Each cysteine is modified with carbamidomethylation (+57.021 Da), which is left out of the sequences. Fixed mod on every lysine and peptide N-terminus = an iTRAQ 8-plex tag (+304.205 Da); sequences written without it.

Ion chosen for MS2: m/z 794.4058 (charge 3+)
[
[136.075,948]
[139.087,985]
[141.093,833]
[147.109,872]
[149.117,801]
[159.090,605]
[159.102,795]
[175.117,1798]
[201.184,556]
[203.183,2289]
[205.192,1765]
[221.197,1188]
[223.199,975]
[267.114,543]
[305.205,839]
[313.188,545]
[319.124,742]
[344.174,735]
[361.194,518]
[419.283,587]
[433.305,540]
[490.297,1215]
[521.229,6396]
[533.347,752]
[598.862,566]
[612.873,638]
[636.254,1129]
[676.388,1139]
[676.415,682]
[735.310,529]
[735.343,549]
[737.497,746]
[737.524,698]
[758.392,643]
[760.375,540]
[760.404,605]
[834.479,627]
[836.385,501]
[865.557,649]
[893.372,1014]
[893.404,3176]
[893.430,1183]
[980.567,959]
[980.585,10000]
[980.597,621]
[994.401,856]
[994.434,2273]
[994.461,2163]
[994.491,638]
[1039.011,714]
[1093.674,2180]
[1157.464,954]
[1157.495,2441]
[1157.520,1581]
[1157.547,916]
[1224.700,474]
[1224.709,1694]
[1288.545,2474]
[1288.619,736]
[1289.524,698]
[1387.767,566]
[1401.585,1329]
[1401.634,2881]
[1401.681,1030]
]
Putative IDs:
* KGADIMYTGTVDCWR (99%)
Molecular formula: C90[13C]14H165N27[15N]2O30S2; Calculated monoisotopic mass: 2380.2129 Da; Mass error: -7.3 ppm; Species: Felis catus; Order taken from the database: G2-A3
Peak assignments: 136.075 immonium Y, 159.090 immonium W, 175.117 y1, 344.174 y2-NH3, 361.194 y2, 521.229 y3, 612.873 b6 2+, 636.254 y4, 735.310 y5, 737.524 b1, 836.385 y6, 865.557 b3, 893.404 y7, 980.597 b4, 994.434 y8, 1093.674 b5, 1157.495 y9, 1224.709 b6, 1288.545 y10, 1387.767 b7, 1401.634 y11

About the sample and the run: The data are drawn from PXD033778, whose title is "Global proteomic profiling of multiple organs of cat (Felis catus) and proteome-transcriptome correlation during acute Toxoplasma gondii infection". The sample was taken from Felis catus. Experimental condition: time: 7 days post-infection. The peptides result from digestion with trypsin. These spectra were measured on TripleTOF 5600.